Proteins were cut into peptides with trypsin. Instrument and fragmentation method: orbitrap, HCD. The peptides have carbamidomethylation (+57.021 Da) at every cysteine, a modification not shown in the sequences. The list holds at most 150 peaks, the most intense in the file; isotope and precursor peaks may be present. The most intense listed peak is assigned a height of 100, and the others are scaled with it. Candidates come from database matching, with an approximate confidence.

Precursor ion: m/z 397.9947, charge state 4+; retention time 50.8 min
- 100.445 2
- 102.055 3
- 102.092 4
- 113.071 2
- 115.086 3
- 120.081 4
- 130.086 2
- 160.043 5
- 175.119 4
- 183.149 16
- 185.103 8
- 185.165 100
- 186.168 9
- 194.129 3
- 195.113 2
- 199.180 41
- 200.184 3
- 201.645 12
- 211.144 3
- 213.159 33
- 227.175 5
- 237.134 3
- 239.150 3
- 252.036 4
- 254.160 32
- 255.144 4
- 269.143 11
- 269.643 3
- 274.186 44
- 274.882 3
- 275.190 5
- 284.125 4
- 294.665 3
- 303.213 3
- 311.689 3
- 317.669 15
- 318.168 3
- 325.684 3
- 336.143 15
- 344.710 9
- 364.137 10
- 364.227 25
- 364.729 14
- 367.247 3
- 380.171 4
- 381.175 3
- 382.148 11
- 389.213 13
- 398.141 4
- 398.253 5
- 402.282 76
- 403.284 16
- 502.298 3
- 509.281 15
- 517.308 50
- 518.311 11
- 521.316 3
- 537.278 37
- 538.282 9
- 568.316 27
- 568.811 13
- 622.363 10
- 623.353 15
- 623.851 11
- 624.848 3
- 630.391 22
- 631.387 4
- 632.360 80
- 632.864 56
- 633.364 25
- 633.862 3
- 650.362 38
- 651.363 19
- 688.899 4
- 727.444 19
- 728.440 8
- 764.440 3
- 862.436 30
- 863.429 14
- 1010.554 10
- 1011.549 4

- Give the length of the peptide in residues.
  Number of residues: 14.

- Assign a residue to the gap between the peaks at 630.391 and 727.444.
  The peaks are 97.053 apart, matching proline (P) with residue mass 97.053.

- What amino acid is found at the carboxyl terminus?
  Lysine (K)

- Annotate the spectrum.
  y2 at 303.213, y3 at 402.282, y3^2 at 201.645, y4 at 517.308, y5 at 630.391, y6 at 727.444, y6^2 at 364.227, y9 at 1010.554, y11^2 at 632.360, y12^2 at 688.899, b2 at 213.159, y1-17 at 130.086, y11-18^2 at 623.353, a2 at 185.165, internal LP-28 at 183.149, internal IL-28 at 199.180, internal LP at 211.144, internal IL at 227.175, internal PR at 254.160, internal PGE at 284.125, internal LPR at 367.247, internal PGEP at 381.175, internal PRPGE at 537.278, imm. E at 102.055, a2 M+1 at 186.168, internal IL-28 M+1 at 200.184, y6^2 M+1 at 364.729, y3 M+1 at 403.284, y4 M+1 at 518.311, internal PRPGE M+1 at 538.282, y11-18^2 M+1 at 623.851, y11^2 M+1 at 632.864, y11^2 M+2 at 633.364, y11^2 M+3 at 633.862, y9 M+1 at 1011.549

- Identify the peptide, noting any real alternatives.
  VILPRPGEPLDVRK
Certainty: 99%
Other candidates: none

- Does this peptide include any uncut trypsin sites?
  The peptide has 1, after R13.

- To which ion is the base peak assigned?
  Ion a2 is the peak at m/z 185.165: the first 2 residues (VI), charge 1+, minus CO.

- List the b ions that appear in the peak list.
  b2.

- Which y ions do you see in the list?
  y2, y3, y4, y5, y6, y9, y11 and y12.